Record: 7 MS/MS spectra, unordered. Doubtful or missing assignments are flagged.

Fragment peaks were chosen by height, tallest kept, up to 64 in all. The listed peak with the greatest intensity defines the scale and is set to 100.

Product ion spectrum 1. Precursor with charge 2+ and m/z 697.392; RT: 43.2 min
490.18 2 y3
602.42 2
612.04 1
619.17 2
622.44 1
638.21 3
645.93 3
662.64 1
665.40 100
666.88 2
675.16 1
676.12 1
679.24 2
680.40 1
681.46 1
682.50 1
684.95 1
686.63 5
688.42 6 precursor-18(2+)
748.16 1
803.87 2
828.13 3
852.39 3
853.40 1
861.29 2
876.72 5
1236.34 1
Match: (+229.16)-M(+15.99)GVLEEGGK(+229.16) (0.90)
Modifications: a TMT 6/10/11-plex tag on the N-terminus, oxidation on M1 and a TMT 6/10/11-plex tag on K9; Intensity explained: 5%; Stretches of unproven order: M1-E6, G7-K9

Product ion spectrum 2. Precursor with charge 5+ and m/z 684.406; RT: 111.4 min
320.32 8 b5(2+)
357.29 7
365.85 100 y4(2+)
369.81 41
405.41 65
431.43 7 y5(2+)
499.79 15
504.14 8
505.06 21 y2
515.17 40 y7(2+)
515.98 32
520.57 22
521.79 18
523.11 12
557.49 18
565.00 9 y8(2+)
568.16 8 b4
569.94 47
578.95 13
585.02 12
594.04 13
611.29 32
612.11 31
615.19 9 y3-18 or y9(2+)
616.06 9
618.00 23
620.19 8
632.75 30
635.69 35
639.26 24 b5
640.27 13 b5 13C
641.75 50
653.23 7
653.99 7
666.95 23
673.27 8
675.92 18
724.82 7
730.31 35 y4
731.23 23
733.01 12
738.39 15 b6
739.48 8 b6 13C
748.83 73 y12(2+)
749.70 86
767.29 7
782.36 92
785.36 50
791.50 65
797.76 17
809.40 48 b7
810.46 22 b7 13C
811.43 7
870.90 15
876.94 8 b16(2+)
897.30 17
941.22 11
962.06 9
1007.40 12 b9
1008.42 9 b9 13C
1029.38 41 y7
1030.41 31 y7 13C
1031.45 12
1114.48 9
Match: (+229.16)-APAVAVAPTPVQPPIIVAPVATVPAMPQEK(+229.16) (0.90)
Modifications: a TMT 6/10/11-plex tag on the N-terminus and a TMT 6/10/11-plex tag on K30; Intensity explained: 34%; Stretches of unproven order: A1-V4, P8-T9, P10-I16, V17-A18, P19-T22, P24-A25, P27-Q28, E29-K30

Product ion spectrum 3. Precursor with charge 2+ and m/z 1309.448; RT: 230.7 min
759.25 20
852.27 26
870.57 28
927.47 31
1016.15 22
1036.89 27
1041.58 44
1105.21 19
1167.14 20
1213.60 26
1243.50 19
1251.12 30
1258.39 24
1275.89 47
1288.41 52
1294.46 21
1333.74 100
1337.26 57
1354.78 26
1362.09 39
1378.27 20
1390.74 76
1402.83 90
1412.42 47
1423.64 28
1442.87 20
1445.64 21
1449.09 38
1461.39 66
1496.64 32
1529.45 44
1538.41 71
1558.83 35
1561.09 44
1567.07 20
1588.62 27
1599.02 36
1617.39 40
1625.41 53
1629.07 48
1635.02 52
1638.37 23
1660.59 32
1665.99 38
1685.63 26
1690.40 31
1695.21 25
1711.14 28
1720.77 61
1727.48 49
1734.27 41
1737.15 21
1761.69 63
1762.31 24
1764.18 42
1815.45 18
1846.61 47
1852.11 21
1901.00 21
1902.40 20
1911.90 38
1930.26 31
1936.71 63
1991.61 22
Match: no reliable match

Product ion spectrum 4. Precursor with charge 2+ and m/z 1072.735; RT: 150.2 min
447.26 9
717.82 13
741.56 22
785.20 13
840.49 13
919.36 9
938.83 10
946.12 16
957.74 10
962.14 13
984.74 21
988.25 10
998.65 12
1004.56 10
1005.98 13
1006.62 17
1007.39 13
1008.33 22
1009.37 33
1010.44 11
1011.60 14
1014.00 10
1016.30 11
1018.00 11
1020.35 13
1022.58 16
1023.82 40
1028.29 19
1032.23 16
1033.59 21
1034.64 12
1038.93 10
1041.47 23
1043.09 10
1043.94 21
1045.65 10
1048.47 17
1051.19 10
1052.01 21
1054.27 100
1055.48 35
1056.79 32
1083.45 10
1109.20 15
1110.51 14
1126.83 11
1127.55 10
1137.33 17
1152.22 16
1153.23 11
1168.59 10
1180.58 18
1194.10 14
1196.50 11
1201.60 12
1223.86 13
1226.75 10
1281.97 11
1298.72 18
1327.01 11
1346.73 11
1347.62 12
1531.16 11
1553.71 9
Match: no reliable match

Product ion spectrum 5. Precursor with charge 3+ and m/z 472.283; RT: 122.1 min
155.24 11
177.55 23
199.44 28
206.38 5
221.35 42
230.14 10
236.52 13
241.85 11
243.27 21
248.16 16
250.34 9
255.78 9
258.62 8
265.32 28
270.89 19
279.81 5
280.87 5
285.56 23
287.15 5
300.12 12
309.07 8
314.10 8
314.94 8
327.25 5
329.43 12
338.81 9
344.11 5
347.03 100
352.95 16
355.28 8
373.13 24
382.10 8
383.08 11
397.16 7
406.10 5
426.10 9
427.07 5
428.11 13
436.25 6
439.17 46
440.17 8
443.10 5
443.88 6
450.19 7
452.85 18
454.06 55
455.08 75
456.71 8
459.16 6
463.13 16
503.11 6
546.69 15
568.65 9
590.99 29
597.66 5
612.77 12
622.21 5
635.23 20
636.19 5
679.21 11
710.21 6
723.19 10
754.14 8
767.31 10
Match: no peptide assigned

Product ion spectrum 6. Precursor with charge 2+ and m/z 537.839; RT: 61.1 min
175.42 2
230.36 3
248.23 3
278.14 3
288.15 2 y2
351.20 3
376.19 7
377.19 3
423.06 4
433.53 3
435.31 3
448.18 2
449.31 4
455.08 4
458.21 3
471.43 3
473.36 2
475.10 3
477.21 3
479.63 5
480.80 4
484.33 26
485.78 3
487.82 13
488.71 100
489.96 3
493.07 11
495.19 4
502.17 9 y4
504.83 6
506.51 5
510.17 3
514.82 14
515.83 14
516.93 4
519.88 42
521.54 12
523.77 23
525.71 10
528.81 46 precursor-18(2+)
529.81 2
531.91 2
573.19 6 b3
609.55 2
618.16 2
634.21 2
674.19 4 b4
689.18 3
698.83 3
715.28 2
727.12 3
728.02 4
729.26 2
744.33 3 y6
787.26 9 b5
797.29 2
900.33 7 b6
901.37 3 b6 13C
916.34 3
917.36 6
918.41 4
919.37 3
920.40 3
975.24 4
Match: (+229.16)-TLETLLR (0.40)

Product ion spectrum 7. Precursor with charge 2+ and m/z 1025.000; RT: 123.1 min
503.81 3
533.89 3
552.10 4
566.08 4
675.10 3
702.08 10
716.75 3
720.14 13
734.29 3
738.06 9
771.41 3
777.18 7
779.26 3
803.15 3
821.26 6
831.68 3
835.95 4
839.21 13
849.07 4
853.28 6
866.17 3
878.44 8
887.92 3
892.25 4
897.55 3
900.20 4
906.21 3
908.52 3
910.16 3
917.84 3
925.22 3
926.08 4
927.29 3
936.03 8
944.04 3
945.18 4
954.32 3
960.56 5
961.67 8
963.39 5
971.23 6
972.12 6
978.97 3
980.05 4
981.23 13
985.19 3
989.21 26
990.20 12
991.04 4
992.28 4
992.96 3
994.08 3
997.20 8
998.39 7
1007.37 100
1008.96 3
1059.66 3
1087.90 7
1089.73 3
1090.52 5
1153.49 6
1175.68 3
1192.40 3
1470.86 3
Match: unassigned

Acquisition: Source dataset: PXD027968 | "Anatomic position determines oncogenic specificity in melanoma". The origin of the sample is Homo sapiens. The sample: strain: WM3918; material: melanoma cells; genotype: CRKL overexpression; extract: anti-V5 immunoprecipitation; multiplexed groups: V5-tagged CRKL bait (6 replicates) and untagged CRKL control (5 replicates). Digestion protease: trypsin. Note that the data were acquired on Orbitrap Fusion Lumos with CID fragmentation. MS2 resolution: low (0.5 m/z tolerance).